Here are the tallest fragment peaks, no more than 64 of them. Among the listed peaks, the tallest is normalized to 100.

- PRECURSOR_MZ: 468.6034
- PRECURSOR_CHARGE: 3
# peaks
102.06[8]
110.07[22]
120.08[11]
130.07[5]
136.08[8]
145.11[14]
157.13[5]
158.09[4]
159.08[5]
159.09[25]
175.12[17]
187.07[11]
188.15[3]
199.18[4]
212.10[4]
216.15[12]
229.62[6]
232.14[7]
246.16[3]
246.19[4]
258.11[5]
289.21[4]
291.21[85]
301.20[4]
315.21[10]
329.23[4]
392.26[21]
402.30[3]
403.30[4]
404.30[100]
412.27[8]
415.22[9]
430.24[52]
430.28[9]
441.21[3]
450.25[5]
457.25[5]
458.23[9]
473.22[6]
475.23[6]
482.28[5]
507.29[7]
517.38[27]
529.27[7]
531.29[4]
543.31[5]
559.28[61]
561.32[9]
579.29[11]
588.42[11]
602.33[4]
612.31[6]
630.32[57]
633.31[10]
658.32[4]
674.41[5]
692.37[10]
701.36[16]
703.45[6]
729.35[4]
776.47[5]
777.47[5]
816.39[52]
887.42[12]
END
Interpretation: [iTRAQ4plex]-AVDEAADALLK[iTRAQ4plex]
Match probability: 99%
Molecular formula: C56[13C]6H106N14[15N]2O20
Calculated mass: 1402.7911 Da
Cleavages seen: 10 of 10
Organism: Mus musculus
Neutral mass: 1402.788 Da
Fragment matches:
E immonium 102.06
whole tag 145.11
internal AD-CO 159.08
internal AD 187.07
a_1 188.15
b_1 216.15
internal AAD 258.11
y_1 291.21
b_2 315.21
y_2 404.30
b_3 430.24
y_3 517.38
a_4 531.29
b_4 559.28
y_4 588.42
a_5 602.33
b_5-H2O 612.31
b_5 630.32
b_6 701.36
y_5 703.45
b_7 816.39
b_8 887.42

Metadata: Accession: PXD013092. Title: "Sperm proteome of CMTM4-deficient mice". Source organism: Mus musculus. Conditions of this sample: material: sperm; itraq mix: Cmtm4 knockout and wild type. The peptides come from proteins digested with trypsin. The instrument used was Q Exactive.